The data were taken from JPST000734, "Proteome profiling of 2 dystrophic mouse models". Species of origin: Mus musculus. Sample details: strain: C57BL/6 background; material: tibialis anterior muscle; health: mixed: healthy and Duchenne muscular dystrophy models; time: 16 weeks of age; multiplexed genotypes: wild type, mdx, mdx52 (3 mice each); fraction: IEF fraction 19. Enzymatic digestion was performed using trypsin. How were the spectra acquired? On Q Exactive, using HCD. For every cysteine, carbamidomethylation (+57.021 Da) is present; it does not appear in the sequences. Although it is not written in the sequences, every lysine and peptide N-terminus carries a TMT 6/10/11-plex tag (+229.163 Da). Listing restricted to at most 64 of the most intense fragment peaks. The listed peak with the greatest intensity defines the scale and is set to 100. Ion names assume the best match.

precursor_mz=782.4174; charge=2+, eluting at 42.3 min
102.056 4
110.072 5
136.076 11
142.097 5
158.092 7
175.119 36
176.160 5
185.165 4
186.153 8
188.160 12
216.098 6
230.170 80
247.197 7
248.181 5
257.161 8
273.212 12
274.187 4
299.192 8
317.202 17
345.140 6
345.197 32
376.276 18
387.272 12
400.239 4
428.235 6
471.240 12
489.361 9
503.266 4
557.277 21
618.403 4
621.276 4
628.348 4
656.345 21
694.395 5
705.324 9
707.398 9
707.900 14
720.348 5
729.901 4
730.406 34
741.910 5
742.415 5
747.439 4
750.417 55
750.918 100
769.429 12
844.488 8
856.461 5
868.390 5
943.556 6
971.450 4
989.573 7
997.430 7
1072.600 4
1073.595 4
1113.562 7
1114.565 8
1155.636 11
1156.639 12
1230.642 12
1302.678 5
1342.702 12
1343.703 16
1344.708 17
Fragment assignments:
102.056: imm. E
158.092: y1-NH3
175.119: y1
230.170: tag ion
257.161: y2-NH3
274.187: y2
317.202: a1
345.197: b1
387.272: y3
428.235: b2-CH4SO
557.277: b3-CH4SO
621.276: b3
656.345: b4-CH4SO
720.348: b4
750.417: p-CH4SO²⁺
750.918: p-CH4SO²⁺ 13C
769.429: b5-CH4SO
844.488: y7
856.461: b6-CH4SO
943.556: y8
1072.600: y9
1073.595: y9 13C
1113.562: b8-CH4SO
1114.565: b8-CH4SO 13C
1155.636: y10-CH4SO
1156.639: y10-CH4SO 13C
Interpretation: DM[Oxidation]EVLSQEIVR (0.99)
Mods: oxidation on M2 | Calculated monoisotopic mass: 1562.8177 Da | Matched intensity: 60% | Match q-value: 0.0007 | Species: Mus musculus | Stretches of unproven order: L5-E8